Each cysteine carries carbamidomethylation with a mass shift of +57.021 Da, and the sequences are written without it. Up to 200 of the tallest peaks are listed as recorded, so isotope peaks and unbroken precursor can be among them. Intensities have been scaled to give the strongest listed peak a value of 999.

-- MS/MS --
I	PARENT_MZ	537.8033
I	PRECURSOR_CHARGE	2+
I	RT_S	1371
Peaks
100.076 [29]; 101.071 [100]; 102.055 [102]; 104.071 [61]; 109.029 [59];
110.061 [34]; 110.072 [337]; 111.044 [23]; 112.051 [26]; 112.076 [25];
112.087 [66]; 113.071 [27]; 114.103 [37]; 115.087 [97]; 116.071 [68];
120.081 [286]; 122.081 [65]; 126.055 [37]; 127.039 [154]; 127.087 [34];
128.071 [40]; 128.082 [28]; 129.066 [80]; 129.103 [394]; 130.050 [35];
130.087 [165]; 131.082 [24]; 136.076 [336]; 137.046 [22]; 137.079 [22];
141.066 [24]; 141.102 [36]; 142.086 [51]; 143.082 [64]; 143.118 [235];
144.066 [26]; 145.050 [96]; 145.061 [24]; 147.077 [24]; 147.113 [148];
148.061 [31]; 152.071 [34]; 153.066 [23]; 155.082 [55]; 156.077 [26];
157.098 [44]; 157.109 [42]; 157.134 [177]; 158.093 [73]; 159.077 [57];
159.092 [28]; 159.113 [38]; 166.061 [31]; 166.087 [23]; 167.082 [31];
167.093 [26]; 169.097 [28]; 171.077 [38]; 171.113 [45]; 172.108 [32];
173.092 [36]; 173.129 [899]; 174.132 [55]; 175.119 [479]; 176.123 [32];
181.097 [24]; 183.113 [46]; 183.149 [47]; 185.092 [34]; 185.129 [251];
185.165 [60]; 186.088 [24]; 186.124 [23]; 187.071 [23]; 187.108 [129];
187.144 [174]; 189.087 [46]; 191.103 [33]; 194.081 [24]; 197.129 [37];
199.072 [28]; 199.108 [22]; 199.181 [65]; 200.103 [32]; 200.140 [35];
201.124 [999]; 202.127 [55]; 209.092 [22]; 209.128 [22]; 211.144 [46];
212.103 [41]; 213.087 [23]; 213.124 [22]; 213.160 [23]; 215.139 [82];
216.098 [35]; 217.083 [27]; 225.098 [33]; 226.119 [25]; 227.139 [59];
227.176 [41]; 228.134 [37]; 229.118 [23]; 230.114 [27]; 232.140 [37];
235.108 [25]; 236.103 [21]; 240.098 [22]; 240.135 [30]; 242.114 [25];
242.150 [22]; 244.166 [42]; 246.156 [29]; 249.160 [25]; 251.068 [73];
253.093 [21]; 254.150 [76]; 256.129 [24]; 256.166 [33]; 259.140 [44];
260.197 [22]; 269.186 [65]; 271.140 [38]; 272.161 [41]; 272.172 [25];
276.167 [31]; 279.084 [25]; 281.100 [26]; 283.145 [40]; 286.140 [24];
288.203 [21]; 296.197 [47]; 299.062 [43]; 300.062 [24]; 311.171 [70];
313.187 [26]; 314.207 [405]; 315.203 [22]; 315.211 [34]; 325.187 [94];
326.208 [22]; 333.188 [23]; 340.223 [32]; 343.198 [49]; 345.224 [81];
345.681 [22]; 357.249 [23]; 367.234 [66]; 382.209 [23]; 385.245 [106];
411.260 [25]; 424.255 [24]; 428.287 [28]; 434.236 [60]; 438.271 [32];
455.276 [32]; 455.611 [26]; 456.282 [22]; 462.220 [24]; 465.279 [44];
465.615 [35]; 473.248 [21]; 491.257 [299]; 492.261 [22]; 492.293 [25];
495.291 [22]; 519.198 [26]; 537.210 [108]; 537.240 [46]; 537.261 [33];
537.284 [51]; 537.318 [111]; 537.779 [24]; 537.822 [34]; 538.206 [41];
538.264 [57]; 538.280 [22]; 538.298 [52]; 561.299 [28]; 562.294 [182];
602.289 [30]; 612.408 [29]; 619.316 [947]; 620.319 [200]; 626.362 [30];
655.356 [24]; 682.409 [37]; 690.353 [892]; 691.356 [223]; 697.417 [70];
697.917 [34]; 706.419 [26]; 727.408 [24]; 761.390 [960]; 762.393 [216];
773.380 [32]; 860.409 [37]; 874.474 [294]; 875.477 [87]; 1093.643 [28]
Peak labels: 175.119 is y1 +R, 276.167 is y2 +T, 434.236 is y4 +SA, 491.257 is y5 +G, 562.294 is y6 +A, 619.316 is y7 +G, 690.353 is y8 +A, 345.681 is y8^2+, 761.390 is y9 +A, 874.474 is y10 +L, 201.124 is b2 +SL, 314.207 is b3 +L, 385.245 is b4 +A, 157.109 is y1-18, 158.093 is y1-17, 259.140 is y2-17, 473.248 is y5-18, 602.289 is y7-17, 183.113 is b2-18, 296.197 is b3-18, 367.234 is b4-18, 438.271 is b5-18, 495.291 is b6-18, 173.129 is a2, 357.249 is a4, 101.071 is int AG-28, 115.087 is int AA-28, 129.066 is int AG, 131.082 is int SA-28, 141.066 is int SA-18, 143.082 is int AA, 145.061 is int GS, 155.082 is int AT-18, 157.134 is int LA-28, 159.077 is int SA, 173.092 is int AT, 185.129 is int LA, 186.088 is int GAG, 199.181 is int LL-28, 200.103 is int AAG, 216.098 is int AGS, 227.176 is int LL, 256.166 is int LAA, 271.140 is int AAGA, 313.187 is int LAAG, 112.087 is imm(R-17), 174.132 is a2 iso1, 176.123 is y1 iso1, 202.127 is b2 iso1, 315.211 is b3 iso1, 492.261 is y5 iso1, 620.319 is y7 iso1, 691.356 is y8 iso1, 762.393 is y9 iso1, 875.477 is y10 iso1
Peptide: SLLAAGAGSATR
Est. probability: 99%
Formula: C44H79N15O16 | Monoisotopic mass: 1073.5829 Da | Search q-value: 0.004 | Order not fixed by the main ion series: S1-L2, S9-A10

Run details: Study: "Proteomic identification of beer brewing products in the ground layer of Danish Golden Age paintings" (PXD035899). Palaeoproteomic analysis of the ground layer of canvas paintings from the Danish Golden Age, to identify the protein-based materials used. Samples from ten paintings were digested and measured by LC-MS/MS alongside laboratory blanks, and the data were also processed with a metabolomics workflow. Recorded for this sample: material: painting ground layer (canvas). Proteolytic enzyme: trypsin. How were the spectra acquired? On Q Exactive HF, using HCD.